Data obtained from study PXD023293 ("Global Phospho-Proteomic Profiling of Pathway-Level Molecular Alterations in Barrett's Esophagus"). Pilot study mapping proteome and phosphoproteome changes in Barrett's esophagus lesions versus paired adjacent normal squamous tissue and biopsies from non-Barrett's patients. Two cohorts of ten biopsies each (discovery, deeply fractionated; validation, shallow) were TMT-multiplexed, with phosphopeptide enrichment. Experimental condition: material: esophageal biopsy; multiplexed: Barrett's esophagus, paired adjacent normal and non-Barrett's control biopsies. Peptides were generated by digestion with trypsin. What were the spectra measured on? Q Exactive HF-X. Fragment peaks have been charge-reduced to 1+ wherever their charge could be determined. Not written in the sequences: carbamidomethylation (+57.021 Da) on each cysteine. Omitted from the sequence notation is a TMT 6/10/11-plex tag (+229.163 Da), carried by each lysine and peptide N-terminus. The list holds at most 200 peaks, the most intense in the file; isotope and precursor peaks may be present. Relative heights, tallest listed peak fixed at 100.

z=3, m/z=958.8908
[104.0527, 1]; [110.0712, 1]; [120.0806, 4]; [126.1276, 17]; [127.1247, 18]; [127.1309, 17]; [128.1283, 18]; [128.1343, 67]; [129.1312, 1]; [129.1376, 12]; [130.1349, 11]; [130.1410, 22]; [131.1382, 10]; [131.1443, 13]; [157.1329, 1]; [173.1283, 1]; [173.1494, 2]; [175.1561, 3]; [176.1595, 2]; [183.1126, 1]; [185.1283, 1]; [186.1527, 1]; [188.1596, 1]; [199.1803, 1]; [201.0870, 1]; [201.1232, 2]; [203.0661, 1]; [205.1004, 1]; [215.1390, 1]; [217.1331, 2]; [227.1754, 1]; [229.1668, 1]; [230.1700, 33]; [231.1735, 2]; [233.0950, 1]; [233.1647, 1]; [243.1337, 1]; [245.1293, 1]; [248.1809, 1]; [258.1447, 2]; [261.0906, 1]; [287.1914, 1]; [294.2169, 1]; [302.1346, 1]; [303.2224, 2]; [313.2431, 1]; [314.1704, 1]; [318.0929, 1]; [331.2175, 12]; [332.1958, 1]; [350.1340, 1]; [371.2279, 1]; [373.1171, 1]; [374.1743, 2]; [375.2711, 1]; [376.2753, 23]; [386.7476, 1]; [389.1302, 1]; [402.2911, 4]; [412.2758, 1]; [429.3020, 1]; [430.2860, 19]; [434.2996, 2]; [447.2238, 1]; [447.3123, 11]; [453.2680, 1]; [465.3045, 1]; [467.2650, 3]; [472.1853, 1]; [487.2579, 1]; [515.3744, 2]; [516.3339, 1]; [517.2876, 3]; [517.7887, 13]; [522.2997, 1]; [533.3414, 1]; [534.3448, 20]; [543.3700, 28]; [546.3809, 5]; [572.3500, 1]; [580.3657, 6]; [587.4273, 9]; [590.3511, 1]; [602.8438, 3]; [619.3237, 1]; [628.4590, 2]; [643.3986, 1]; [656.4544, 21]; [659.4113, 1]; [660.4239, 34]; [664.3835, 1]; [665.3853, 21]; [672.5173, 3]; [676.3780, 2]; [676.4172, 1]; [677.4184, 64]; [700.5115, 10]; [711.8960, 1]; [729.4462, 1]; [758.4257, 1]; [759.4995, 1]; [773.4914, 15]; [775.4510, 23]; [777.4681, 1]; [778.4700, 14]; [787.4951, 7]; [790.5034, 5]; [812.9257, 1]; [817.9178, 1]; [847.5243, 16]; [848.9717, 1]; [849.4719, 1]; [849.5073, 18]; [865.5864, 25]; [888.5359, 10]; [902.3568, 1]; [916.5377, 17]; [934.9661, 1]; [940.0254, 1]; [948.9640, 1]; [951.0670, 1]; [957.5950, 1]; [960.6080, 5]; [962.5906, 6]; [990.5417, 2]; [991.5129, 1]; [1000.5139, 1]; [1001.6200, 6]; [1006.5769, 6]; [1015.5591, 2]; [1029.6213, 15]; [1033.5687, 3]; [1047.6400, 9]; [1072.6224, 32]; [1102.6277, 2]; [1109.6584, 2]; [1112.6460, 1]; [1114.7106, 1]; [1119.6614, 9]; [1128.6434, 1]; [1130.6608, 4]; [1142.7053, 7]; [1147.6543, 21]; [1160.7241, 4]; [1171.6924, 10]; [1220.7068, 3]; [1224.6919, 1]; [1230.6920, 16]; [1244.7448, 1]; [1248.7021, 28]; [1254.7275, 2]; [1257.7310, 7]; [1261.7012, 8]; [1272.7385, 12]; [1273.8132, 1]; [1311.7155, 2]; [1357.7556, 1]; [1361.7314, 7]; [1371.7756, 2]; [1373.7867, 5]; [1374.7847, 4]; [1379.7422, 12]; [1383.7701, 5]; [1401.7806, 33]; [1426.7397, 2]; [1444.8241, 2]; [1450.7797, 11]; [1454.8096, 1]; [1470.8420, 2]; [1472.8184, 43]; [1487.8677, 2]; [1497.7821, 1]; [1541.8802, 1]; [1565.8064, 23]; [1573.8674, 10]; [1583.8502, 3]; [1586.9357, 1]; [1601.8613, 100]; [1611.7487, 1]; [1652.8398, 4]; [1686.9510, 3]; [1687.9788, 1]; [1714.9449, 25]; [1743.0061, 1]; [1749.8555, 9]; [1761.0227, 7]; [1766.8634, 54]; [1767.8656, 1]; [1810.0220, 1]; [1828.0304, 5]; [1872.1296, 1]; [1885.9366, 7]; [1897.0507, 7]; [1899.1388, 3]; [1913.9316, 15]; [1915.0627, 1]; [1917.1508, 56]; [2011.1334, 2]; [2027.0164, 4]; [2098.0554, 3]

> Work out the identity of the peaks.
376.2753 y1 +K | 580.3657 y3 +FG | 677.4184 y4 +P | 790.5034 y5 +L | 847.5243 y6 +G | 960.6080 y7 +L | 1047.6400 y8 +S | 1160.7241 y9 +I | 1273.8132 y10 +I | 587.4273 b1 +K | 294.2169 b1++ | 700.5115 b2 +I | 1072.6224 b5 +PCD | 1171.6924 b6 +V | 1272.7385 b7 +T | 1401.7806 b8 +E | 1472.8184 b9 +A | 1601.8613 b10 +E | 1714.9449 b11 +I | 1828.0304 b12 +I | 1915.0627 b13 +S | 659.4113 y4-H2O | 1029.6213 y8-H2O | 1142.7053 y9-H2O | 572.3500 y9-NH3++ | 1686.9510 y14-NH3 | 1254.7275 b7-H2O | 1383.7701 b8-H2O | 1454.8096 b9-H2O | 1583.8502 b10-H2O | 848.9717 b11-H2O++ | 1810.0220 b12-H2O | 1897.0507 b13-H2O | 2011.1334 b14-NH3 | 672.5173 a2 | 1244.7448 a7 | 1373.7867 a8 | 1444.8241 a9 | 1573.8674 a10 | 258.1447 SLG internal | 302.1346 TEA internal | 314.1704 AEI internal | 371.2279 ISLG internal | 373.1171 PCD internal | 472.1853 PCDV internal | 120.0806 F immonium | 230.1700 cleaved tag | 126.1276 reporter | 127.1247 reporter | 127.1309 reporter | 128.1283 reporter | 128.1343 reporter | 129.1312 reporter | 129.1376 reporter | 130.1349 reporter | 130.1410 reporter | 131.1382 reporter | 131.1443 reporter | 231.1735 cleaved tag M+1 | 849.4719 b11-H2O++ M+1 | 1374.7847 a8 M+1

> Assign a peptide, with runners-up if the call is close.
KIPCDVTEAEIISLGLPFGK [0.99]

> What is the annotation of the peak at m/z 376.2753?
m/z 376.2753 represents y1, namely the last residue (K), charge 1+.

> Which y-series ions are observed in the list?
y1, y3, y4, y5, y6, y7, y8, y9 and y10.

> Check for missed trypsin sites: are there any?
The chain stayed uncut after K1, which makes 1.